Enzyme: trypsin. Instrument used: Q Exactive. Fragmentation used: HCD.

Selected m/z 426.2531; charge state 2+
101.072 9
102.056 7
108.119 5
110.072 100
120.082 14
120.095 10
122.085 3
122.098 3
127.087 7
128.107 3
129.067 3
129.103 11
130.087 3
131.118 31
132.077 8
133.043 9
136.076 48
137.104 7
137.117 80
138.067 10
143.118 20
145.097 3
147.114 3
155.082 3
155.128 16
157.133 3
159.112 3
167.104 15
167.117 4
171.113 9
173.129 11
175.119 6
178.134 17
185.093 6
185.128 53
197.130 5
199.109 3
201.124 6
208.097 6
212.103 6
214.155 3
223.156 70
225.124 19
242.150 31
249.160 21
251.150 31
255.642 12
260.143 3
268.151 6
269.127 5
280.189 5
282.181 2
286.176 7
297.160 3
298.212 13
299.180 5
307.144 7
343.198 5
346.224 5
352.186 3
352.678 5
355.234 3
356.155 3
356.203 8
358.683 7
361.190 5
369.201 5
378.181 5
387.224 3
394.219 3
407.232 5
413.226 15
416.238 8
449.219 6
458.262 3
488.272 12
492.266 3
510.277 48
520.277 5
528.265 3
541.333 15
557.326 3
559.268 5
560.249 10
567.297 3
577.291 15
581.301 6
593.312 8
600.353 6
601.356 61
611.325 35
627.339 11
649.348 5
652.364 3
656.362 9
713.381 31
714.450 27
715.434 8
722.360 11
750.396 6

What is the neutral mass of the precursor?
The neutral mass is 850.492 Da, from (m/z − 1.00728) × 2.

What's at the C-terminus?
Arginine (R)

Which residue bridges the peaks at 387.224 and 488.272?
Difference 101.048, in line with threonine (T) (residue mass 101.048).

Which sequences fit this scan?
HIITTTR[Label:13C(6)15N(4)] - 0.99

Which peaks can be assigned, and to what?
110.072 = immonium H | 167.117 = y1-H2O | 185.128 = y1 | 223.156 = a2 | 251.150 = b2 | 286.176 = y2 | 346.224 = b3-H2O | 387.224 = y3 | 488.272 = y4 | 601.356 = y5

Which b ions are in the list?
b2.

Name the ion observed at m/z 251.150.
m/z 251.150 is labelled b2, which refers to the first 2 residues (HI), charge 1+.

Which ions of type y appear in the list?
y1, y2, y3, y4 and y5.